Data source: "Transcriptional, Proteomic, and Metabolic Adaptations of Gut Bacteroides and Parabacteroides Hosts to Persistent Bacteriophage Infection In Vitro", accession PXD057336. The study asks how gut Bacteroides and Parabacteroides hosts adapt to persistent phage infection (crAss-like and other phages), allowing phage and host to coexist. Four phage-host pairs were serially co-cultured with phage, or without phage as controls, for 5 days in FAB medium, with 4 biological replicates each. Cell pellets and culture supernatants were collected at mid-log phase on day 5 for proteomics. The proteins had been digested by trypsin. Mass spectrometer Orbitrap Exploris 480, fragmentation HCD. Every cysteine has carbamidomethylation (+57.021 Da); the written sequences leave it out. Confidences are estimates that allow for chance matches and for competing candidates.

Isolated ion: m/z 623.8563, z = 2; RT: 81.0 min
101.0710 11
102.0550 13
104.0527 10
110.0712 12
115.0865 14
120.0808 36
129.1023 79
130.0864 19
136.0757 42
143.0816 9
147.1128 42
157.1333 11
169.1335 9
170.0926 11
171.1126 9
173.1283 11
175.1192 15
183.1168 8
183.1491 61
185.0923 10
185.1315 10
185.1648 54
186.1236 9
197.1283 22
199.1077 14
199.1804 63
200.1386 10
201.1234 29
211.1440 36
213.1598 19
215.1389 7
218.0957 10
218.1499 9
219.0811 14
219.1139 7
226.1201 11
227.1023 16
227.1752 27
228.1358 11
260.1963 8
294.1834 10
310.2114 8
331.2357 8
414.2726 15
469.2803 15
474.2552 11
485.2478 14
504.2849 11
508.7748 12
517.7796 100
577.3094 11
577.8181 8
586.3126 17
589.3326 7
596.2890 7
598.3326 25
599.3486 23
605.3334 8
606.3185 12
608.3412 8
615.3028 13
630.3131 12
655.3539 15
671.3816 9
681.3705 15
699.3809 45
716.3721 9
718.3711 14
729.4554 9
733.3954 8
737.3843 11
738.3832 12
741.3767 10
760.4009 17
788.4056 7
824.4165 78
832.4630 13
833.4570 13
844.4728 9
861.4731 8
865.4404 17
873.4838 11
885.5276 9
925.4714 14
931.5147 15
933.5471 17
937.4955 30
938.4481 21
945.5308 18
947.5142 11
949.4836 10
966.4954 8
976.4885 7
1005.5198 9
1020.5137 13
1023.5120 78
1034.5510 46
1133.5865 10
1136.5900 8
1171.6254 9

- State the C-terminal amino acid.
  K (lysine).

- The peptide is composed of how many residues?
  A total of 11 residues.

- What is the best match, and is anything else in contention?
  - LVPLSESNIFK, probability 0.99

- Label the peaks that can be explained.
  102.0550 = imm(E); 120.0808 = imm(F); 129.1023 = y1-H2O; 130.0864 = y1-NH3; 147.1128 = y1; 185.1648 = a2; 213.1598 = b2; 294.1834 = y2; 310.2114 = b3; 504.2849 = y4-NH3; 508.7748 = y9-H2O++; 517.7796 = y9++; 608.3412 = y5; 737.3843 = y6; 824.4165 = y7; 937.4955 = y8; 1034.5510 = y9
Probable co-eluting peptide: NRVDLTPETDVDAILAK [z=3] - 218.1499 = y2; 331.2357 = y3; 485.2478 = b4; 598.3326 = b5; 699.3809 = b6; 729.4554 = y7; 844.4728 = y8; 925.4714 = b8; 945.5308 = y9; 1171.6254 = y11